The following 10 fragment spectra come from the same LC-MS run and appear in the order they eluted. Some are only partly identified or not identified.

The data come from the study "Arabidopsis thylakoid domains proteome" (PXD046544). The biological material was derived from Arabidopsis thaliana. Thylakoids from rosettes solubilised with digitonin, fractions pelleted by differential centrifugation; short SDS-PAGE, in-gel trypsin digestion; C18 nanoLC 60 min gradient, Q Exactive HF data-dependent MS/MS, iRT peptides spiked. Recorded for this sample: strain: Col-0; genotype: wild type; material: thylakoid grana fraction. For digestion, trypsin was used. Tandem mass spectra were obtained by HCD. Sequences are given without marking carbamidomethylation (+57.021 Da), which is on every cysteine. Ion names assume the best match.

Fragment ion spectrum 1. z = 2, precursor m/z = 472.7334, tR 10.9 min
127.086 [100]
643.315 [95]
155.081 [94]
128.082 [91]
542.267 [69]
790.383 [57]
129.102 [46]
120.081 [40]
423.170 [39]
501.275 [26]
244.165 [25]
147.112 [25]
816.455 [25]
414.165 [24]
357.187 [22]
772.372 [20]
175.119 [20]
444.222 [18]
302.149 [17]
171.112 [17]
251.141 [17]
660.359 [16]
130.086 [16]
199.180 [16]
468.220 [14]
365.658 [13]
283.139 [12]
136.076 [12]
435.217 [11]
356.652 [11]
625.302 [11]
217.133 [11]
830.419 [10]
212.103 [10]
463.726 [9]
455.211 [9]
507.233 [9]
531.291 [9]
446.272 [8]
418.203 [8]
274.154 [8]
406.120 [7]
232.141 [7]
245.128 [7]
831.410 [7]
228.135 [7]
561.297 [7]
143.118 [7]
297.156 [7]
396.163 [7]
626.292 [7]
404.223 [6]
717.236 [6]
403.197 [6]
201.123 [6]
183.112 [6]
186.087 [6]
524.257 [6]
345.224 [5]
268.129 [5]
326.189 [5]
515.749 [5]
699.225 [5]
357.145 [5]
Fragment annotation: 147.112: y1, 357.187: y3, 542.267: y5, 643.315: y6, 790.383: y7, 444.222: y8 2+, 155.081: b2, 302.149: b3, 403.197: b4, 129.102: y1-H2O, 130.086: y1-NH3, 283.139: y2-NH3, 468.220: y4-NH3, 625.302: y6-H2O, 626.292: y6-NH3, 772.372: y7-H2O, 435.217: y8-H2O 2+, 127.086: a2, 274.154: a3, 463.726: parent-H2O 2+, 186.087: int. GQ, 217.133: int. PF-CO, 245.128: int. PF, 396.163: int. GQGH(ox), 120.081: immonium F
ID: GPFTGQGH(ox)K, more likely than not, 75%; else something else, less likely, 25%

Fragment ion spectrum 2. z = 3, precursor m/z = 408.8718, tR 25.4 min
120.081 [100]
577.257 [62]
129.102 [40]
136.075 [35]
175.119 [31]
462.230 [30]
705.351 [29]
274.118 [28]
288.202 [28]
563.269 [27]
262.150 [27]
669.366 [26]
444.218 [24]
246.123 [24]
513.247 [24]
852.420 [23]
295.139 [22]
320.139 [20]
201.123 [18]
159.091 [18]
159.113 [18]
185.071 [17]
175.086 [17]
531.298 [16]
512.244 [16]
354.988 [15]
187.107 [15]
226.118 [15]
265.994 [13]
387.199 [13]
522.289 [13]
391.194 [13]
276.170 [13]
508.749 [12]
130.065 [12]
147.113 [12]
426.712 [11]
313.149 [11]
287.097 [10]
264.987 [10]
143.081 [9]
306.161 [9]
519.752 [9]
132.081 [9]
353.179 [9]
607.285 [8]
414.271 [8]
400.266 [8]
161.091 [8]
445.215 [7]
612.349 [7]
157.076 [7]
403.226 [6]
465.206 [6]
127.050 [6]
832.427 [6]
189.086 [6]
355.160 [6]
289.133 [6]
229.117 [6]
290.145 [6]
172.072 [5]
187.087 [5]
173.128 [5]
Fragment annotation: 175.119: y1, 262.150: y2, 391.194: y3, 462.230: y4, 577.257: y5, 289.133: y5 2+, 705.351: y6, 353.179: y6 2+, 852.420: y7, 426.712: y7 2+, 519.752: y8 2+, 563.269: y9 2+, 187.107: b2, 444.218: y4-H2O, 159.113: a2, 246.123: int. SW-CO, 274.118: int. SW, 276.170: int. FK, 120.081: immonium F, 159.091: immonium W
ID: VSWFKN(deam)AESR, almost certain, 99%

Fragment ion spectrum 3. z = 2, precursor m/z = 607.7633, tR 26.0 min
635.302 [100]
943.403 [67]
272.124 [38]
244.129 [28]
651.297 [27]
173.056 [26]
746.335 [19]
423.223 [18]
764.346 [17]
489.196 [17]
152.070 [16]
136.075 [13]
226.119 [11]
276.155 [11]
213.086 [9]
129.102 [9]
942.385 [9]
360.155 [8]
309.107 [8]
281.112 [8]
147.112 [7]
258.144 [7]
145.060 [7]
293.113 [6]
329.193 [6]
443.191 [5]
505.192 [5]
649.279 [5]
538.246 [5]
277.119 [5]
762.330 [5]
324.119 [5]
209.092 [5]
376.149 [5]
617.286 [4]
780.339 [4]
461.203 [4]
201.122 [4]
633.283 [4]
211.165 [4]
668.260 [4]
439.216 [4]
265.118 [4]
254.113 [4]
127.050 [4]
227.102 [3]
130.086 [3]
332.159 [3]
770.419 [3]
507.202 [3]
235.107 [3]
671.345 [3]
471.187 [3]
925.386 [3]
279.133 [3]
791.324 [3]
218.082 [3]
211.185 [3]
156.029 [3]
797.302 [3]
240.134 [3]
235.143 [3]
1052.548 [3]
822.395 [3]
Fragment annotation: 147.112: y1, 276.155: y2, 423.223: y3, 538.246: y4, 651.297: y5, 780.339: y6, 943.403: y7, 173.056: b2, 272.124: b3, 129.102: y1-H2O, 130.086: y1-NH3, 258.144: y2-H2O, 633.283: y5-H2O, 762.330: y6-H2O, 925.386: y7-H2O, 254.113: b3-H2O, 145.060: a2, 244.129: a3, 265.118: int. YE-CO, 277.119: int. FE, 293.113: int. YE, 376.149: int. P(ox)DF, 505.192: int. EP(ox)DF, 136.075: immonium Y
ID: DGVYEP(ox)DFEK, about even, 60%; else something else, about even, 40%

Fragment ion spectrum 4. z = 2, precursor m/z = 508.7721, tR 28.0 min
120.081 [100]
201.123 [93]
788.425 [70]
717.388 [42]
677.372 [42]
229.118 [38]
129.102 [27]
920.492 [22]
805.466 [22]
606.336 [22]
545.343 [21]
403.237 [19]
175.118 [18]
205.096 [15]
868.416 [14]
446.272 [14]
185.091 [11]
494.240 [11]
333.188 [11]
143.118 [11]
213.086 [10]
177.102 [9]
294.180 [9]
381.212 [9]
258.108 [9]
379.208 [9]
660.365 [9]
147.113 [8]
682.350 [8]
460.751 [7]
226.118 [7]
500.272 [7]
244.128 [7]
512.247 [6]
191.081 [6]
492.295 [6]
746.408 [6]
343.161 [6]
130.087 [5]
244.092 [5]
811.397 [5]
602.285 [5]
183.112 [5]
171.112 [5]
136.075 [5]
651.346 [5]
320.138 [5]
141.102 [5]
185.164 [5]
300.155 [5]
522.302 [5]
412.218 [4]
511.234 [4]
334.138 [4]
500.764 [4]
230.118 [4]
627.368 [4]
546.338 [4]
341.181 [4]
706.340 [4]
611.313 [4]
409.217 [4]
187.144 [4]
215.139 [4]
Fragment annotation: 175.118: y1, 333.188: y3, 446.272: y4, 545.343: y5, 660.365: y6, 717.388: y7, 788.425: y8, 229.118: b2, 300.155: b3, 201.123: a2, 244.092: int. AGD, 343.161: int. AGDV, 230.118: b2 13C
ID: N(deam)LAGDVIGTR, almost certain, 98%

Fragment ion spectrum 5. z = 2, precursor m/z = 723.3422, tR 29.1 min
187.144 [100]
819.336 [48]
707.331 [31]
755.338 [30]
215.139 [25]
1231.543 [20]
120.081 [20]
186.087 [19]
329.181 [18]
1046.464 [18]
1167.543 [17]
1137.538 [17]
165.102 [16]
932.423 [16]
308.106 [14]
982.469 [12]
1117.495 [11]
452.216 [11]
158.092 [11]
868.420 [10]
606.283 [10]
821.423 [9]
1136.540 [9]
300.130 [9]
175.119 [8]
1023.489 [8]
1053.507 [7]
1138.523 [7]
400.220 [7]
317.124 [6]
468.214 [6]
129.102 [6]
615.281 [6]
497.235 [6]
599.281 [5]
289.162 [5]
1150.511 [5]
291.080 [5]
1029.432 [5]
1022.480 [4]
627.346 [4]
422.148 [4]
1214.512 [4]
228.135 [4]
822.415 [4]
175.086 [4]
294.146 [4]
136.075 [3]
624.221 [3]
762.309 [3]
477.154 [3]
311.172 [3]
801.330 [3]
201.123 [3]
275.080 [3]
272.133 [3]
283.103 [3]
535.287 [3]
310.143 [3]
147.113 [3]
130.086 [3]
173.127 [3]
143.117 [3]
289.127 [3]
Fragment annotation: 147.113: y1, 310.143: y2, 468.214: y4, 615.281: y5, 762.309: y6, 819.336: y7, 932.423: y8, 1046.464: y9, 1117.495: y10, 1231.543: y11, 215.139: b2, 329.181: b3, 400.220: b4, 627.346: b6, 1136.540: b11, 129.102: y1-H2O, 130.086: y1-NH3, 755.338: y7-CH4SO, 801.330: y7-H2O, 868.420: y8-CH4SO, 982.469: y9-CH4SO, 1029.432: y9-NH3, 1053.507: y10-CH4SO, 1167.543: y11-CH4SO, 1214.512: y11-NH3, 311.172: b3-H2O, 497.235: b5-NH3, 187.144: a2, 158.092: int. NA-CO, 186.087: int. NA, 228.135: int. IN, 300.130: int. NAN, 120.081: immonium F
ID: TINANIGM(ox)FGTM(diox)K, highly likely, 90%

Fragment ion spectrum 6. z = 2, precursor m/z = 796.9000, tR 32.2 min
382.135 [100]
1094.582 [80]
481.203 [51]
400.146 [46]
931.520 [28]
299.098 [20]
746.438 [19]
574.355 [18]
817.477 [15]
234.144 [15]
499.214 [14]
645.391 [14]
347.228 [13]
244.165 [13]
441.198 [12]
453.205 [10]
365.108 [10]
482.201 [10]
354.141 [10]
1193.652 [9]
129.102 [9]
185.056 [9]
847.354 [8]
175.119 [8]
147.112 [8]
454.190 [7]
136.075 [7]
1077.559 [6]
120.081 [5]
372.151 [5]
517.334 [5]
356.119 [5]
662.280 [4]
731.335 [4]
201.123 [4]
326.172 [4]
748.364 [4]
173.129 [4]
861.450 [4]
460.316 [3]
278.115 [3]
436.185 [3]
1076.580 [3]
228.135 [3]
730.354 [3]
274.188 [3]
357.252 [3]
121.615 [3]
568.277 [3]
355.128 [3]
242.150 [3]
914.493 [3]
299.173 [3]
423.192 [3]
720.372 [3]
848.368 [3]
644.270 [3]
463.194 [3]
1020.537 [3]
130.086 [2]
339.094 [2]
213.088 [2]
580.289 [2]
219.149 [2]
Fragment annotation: 147.112: y1, 234.144: y2, 347.228: y3, 460.316: y4, 517.334: y5, 574.355: y6, 645.391: y7, 746.438: y8, 817.477: y9, 931.520: y10, 1094.582: y11, 1193.652: y12, 185.056: b2, 299.098: b3, 400.146: b4, 499.214: b5, 662.280: b6, 847.354: b8, 129.102: y1-H2O, 130.086: y1-NH3, 914.493: y10-NH3, 1076.580: y11-H2O, 1077.559: y11-NH3, 382.135: b4-H2O, 481.203: b5-H2O, 644.270: b6-H2O, 372.151: a4, 173.129: int. TV-CO, 201.123: int. TV, 228.135: int. GGI, 278.115: int. YN, 299.173: int. AGGI, 136.075: immonium Y
ID: SN(-nh3)NTVYNATAGGIISK, about even, 55%; else SNN(-nh3)TVYNATAGGIISK, less likely, 15%; else something else, less likely, 30%

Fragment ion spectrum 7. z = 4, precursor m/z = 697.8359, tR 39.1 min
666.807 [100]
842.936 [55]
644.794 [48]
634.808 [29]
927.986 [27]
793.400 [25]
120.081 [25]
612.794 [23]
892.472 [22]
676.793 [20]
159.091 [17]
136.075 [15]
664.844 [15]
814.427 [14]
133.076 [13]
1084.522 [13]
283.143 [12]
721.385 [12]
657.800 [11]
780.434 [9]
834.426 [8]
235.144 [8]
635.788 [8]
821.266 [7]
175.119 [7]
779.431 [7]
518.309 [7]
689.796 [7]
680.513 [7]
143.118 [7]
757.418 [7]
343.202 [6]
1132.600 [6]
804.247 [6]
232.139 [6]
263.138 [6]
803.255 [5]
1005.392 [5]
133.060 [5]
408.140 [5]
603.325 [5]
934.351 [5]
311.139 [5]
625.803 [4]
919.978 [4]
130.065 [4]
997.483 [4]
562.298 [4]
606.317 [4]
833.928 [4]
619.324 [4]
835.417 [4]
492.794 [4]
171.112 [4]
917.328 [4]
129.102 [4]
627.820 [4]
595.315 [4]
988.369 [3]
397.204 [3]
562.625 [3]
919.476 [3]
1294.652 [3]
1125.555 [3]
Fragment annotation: no ion series assigned
ID: unknown

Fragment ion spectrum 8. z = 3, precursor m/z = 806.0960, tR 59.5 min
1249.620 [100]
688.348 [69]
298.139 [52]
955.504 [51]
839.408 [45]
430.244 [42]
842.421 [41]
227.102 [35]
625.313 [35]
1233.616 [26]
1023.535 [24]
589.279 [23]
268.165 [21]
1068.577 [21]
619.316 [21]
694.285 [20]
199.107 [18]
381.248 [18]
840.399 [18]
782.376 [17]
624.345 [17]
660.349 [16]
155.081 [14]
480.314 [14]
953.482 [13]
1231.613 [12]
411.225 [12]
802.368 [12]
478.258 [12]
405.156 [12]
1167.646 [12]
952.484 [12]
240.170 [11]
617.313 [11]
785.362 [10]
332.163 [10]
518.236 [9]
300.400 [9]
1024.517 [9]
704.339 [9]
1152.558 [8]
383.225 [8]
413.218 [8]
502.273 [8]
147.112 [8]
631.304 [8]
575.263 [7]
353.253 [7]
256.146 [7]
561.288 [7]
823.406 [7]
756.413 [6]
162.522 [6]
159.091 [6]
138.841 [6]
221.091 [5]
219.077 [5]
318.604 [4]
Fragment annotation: 147.112: y1, 619.316: y5, 782.376: y6, 839.408: y7, 952.484: y8, 1023.535: y9, 1152.558: y10, 1249.620: y11, 625.313: y11 2+, 405.156: b3, 518.236: b4, 589.279: b5, 688.348: b6, 842.421: b8, 955.504: b9, 1068.577: b10, 1167.646: b11, 430.244: y3-H2O, 1231.613: y11-H2O, 624.345: b6-CH4SO, 660.349: a6, 155.081: int. PG, 199.107: int. PE-CO, 219.077: int. AM(ox), 221.091: int. GY, 227.102: int. PE, 268.165: int. AVP, 298.139: int. PEA, 332.163: int. AM(ox)L, 381.248: int. LAVP, 411.225: int. PEAL, 480.314: int. PGILV, 631.304: int. PEALGY, 159.091: immonium W, 953.482: y8 13C
ID: WAM(ox)LAVPGILVPEALGYGNW(ox)VK, about even, 55%; else W(ox)AMLAVPGILVPEALGYGNW(ox)VK, less likely, 15%; else something else, less likely, 30%

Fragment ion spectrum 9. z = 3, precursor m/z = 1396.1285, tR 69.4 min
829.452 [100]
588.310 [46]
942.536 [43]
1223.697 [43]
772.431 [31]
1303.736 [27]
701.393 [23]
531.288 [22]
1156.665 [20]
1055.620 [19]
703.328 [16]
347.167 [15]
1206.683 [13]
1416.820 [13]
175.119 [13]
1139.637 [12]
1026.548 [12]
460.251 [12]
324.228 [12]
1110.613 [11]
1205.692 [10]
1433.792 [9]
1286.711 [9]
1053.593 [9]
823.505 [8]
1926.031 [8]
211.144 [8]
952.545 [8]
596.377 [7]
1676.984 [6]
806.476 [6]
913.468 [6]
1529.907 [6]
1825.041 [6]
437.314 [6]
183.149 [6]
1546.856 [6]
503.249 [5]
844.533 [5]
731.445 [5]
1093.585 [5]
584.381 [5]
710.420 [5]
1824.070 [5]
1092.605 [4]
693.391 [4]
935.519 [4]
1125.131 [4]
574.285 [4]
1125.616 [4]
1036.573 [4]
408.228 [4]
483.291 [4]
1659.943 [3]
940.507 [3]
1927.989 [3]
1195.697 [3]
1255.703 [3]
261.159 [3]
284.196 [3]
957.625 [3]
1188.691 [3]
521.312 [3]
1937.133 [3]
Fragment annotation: 175.119: y1, 347.167: y3, 460.251: y4, 531.288: y5, 588.310: y6, 701.393: y7, 772.431: y8, 829.452: y9, 942.536: y10, 1055.620: y11, 1156.665: y12, 1303.736: y13, 1416.820: y14, 1529.907: y15, 1676.984: y16, 1937.133: y18, 284.196: b3, 483.291: b5, 596.377: b6, 710.420: b7, 823.505: b8, 952.545: b9, 1053.593: b10, 1110.613: b11, 1223.697: b12, 1926.031: b18, 1139.637: y12-NH3, 1286.711: y13-NH3, 1659.943: y16-NH3, 693.391: b7-NH3, 806.476: b8-NH3, 935.519: b9-NH3, 1036.573: b10-NH3, 1092.605: b11-H2O, 1093.585: b11-NH3, 1205.692: b12-H2O, 1206.683: b12-NH3, 1195.697: a12, 183.149: int. IP-CO, 211.144: int. IP, 261.159: int. LF, 324.228: int. IPI, 408.228: int. LFF, 437.314: int. PLLL, 503.249: int. PIYE, 521.312: int. LLFF, 574.285: int. PIYEA, 584.381: int. PLLLF, 703.328: int. PIYEAE, 731.445: int. PLLLFF
ID: GILAQLNLETGIPIYEAEPLLLFFILFTLLGAIGALGDR isolated at M+1, almost certain, 99%

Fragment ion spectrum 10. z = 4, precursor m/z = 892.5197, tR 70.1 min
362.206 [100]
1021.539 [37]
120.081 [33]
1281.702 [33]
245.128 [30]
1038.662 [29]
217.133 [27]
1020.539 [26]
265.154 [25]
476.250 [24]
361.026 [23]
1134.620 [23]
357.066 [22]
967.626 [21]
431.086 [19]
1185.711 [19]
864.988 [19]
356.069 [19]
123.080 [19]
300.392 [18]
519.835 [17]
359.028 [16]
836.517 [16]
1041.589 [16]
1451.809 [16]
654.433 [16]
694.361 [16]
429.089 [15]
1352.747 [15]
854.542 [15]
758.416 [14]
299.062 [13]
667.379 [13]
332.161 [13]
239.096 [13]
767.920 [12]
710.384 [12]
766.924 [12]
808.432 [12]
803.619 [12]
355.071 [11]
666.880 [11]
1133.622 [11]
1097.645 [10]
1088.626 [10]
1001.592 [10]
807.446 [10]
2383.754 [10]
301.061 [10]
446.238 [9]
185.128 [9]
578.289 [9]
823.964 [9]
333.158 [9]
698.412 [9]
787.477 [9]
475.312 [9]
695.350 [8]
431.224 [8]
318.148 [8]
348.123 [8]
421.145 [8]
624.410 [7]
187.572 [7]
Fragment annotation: 265.154: y2, 362.206: y3, 476.250: y4, 694.361: y6, 807.446: y7, 654.433: b6, 854.542: b8, 967.626: b9, 1038.662: b10, 519.835: b10 2+, 666.880: b12 2+, 766.924: b14 2+, 475.312: b9-H2O 2+, 758.416: b14-NH3 2+, 864.988: b16-H2O 2+, 348.123: int. M(ox)EA, 446.238: int. LFAN, 120.081: immonium F, 667.379: b12 2+ 13C
ID: IRGTLLLSLAFM(ox)EALTIYGLVVALALLFANPFV isolated at M+1, highly likely, 90%